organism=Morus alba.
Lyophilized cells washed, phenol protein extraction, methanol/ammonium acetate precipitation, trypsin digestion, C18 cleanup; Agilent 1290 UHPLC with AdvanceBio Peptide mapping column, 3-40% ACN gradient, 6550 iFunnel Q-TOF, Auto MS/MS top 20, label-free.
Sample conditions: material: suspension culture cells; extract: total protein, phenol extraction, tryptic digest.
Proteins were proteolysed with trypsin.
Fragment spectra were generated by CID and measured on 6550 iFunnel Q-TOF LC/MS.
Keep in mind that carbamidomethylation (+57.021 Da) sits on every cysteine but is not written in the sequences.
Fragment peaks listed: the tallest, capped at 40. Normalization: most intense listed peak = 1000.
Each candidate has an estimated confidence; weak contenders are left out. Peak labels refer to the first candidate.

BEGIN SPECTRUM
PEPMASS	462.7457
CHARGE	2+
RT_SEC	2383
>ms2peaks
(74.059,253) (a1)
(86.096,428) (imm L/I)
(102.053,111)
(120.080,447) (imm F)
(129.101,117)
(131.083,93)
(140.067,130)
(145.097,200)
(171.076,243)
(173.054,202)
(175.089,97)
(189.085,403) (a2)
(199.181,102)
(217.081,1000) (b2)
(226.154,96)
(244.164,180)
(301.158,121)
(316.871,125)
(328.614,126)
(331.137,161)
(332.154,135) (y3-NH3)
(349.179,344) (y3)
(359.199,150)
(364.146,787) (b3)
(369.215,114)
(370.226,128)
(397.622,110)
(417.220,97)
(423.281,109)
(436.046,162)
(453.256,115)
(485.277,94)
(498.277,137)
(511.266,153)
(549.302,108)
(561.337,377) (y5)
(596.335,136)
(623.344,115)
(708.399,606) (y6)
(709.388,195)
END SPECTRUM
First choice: TDFVLSSR (80%)